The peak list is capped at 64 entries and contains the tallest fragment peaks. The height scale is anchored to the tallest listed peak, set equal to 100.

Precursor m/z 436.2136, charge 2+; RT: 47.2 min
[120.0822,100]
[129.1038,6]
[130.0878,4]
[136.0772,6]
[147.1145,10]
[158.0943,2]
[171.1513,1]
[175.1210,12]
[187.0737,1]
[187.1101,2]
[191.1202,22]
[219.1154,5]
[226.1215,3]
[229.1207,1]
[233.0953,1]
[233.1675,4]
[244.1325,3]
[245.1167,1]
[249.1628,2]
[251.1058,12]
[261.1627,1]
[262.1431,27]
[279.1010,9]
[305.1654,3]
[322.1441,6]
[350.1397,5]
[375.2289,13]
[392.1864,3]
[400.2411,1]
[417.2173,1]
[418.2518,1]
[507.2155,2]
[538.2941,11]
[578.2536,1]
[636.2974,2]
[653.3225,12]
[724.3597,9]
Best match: FADYIS[Formyl]K (fairly confident)
Formula: C41H58N8O13
Share of listed intensity explained: 87%
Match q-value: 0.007
Order not shown by the fragments: none
What each peak is: imm. F at 120.0822; y1-H2O at 129.1038; y1-NH3 at 130.0878; imm. Y at 136.0772; y1 at 147.1145; AD internal at 187.0737; a2 at 191.1202; b2 at 219.1154; IS[Formyl] internal at 229.1207; y2-H2O at 244.1325; y2-NH3 at 245.1167; DY-CO internal at 251.1058; y2 at 262.1431; DY internal at 279.1010; ADY internal at 350.1397; y3 at 375.2289; DYI internal at 392.1864; DYIS[Formyl] internal at 507.2155; y4 at 538.2941; y5-NH3 at 636.2974; y5 at 653.3225; y6 at 724.3597

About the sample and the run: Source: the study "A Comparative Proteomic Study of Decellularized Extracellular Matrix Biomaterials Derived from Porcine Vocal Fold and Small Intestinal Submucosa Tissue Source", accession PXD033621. The sample was taken from Sus scrofa. Conditions of this sample: material: small intestinal submucosa; treatment: decellularized (commercial). The digestion used trypsin. Data were collected on Orbitrap Fusion.